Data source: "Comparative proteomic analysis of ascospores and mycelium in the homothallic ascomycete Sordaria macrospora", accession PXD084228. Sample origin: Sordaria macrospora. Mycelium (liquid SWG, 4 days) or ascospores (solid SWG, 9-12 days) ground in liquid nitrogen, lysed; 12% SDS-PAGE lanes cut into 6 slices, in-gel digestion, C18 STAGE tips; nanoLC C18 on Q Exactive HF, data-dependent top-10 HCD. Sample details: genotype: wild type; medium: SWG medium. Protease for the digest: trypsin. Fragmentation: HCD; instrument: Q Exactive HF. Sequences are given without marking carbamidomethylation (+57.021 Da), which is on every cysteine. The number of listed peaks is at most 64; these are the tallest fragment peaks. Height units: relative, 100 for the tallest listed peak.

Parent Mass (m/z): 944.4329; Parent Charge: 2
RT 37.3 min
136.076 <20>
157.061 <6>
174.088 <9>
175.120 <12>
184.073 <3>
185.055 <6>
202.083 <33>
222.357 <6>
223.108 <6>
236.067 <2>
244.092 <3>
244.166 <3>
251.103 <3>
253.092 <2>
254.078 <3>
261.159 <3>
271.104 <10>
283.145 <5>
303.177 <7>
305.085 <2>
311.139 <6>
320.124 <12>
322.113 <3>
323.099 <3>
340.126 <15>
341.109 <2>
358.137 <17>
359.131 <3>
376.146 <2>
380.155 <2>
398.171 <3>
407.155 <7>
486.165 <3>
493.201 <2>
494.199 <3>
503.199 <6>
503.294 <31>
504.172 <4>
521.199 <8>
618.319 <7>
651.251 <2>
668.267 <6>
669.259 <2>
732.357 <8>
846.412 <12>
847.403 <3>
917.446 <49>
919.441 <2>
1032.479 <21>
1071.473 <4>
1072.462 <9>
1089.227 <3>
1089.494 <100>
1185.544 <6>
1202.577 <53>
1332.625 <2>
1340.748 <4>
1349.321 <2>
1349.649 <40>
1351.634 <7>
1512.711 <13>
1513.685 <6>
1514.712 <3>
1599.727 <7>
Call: NSSSYFLGDANNDSLQR - 99%
Modified residues: none; Precursor error: +6.2 ppm; Share of listed intensity explained: 81%; Bonds covered: 14 of 16; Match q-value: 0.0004; Species: Sordaria macrospora; Neutral mass: 1886.851 Da
Fragment matches:
136.076 <20> "imm. Y"
157.061 <6> "?"
174.088 <9> "a2"
175.120 <12> "y1"
184.073 <3> "b2-H2O"
185.055 <6> "b2-NH3"
202.083 <33> "b2"
222.357 <6> "?"
223.108 <6> "int SY-CO"
236.067 <2> "?"
244.092 <3> "int GDA"
244.166 <3> "?"
251.103 <3> "int SY"
253.092 <2> "?"
254.078 <3> "?"
261.159 <3> "int FL"
271.104 <10> "b3-H2O"
283.145 <5> "int YF-CO"
303.177 <7> "y2"
305.085 <2> "?"
311.139 <6> "int YF"
320.124 <12> "?"
322.113 <3> "?"
323.099 <3> "?"
340.126 <15> "?"
341.109 <2> "?"
358.137 <17> "b4-H2O"
359.131 <3> "?"
376.146 <2> "b4"
380.155 <2> "?"
398.171 <3> "int SYF"
407.155 <7> "?"
486.165 <3> "?"
493.201 <2> "?"
494.199 <3> "?"
503.199 <6> "?"
503.294 <31> "y4"
504.172 <4> "?"
521.199 <8> "b5-H2O"
618.319 <7> "y5"
651.251 <2> "?"
668.267 <6> "b6-H2O"
669.259 <2> "b6-NH3"
732.357 <8> "y6"
846.412 <12> "y7"
847.403 <3> "?"
917.446 <49> "y8"
919.441 <2> "?"
1032.479 <21> "y9"
1071.473 <4> "y10-H2O"
1072.462 <9> "y10-NH3"
1089.227 <3> "?"
1089.494 <100> "y10"
1185.544 <6> "y11-NH3"
1202.577 <53> "y11"
1332.625 <2> "y12-NH3"
1340.748 <4> "?"
1349.321 <2> "?"
1349.649 <40> "y12"
1351.634 <7> "?"
1512.711 <13> "y13"
1513.685 <6> "?"
1514.712 <3> "?"
1599.727 <7> "y14"